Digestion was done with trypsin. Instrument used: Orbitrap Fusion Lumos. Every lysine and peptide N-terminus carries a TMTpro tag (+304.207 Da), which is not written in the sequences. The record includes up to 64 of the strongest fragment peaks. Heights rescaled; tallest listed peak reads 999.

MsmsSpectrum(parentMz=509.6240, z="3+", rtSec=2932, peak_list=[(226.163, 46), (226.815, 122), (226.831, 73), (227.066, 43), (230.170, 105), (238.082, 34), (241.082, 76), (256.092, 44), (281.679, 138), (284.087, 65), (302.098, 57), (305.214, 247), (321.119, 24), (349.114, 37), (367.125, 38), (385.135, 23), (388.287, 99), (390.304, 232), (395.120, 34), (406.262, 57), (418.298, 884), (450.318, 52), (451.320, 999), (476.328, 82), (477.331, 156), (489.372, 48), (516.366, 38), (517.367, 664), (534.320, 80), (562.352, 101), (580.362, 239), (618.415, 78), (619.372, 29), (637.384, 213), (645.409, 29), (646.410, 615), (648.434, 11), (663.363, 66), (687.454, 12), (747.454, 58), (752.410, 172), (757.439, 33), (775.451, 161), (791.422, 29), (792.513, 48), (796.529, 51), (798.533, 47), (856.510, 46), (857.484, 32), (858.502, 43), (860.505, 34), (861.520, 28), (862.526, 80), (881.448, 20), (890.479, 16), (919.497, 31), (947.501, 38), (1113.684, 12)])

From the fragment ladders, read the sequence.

Charge 3+ and m/z 509.6240 put the neutral mass of the precursor at 1525.850 Da.

Series: y; read from: C-terminus; start: water plus a proton (19.018):
y1 451.320: +432.302 = K(+304.21)
y2 580.362: +129.042 = E
y3 637.384: +57.022 = G
y4 752.410: +115.026 = a gap consistent with D
y5 881.448: +129.038 = E
The last y ion falls 645.41 short of MH+, which corresponds to a gap, not read here

b ions read from the N-terminal end; the starting point is a proton (1.007):
b1 418.298: +417.291 = L/I with the terminal +304.21
b2 517.367: +99.069 = V
b3 646.410: +129.043 = E
b4 775.451: +129.041 = E
b5 890.479: +115.028 = a gap consistent with D
b6 947.501: +57.022 = G
Subtract the last b ion from the whole peptide (MH+, less water): 561.35 = a gap that fits E + K(+304.21) (order open)

Together the steps give LVEE[gap 115.028]GEK, with each open stretch written as its mass. Read L as L or I.

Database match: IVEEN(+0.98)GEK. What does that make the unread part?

Gap 115.028 -> N(+0.98) (115.027)
The whole peptide comes to 1525.848 Da, against 1525.850 measured.

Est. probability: 99%
Assignments:
m/z 451.320: y1
m/z 418.298: b1
m/z 517.367: b2
m/z 646.410: b3
m/z 305.214: intact tag
m/z 580.362: y2
m/z 390.304: a1
m/z 637.384: y3
m/z 752.410: y4
m/z 775.451: b4
m/z 281.679: y2-H2O^2+
m/z 562.352: y2-H2O
m/z 618.415: a3
m/z 284.087: int EN(+0.98)G-H2O
m/z 747.454: a4
m/z 302.098: int EN(+0.98)G
m/z 489.372: a2
m/z 226.163: y1^2+
m/z 947.501: b6
m/z 757.439: b4-H2O
m/z 619.372: y3-H2O
m/z 881.448: y5
m/z 890.479: b5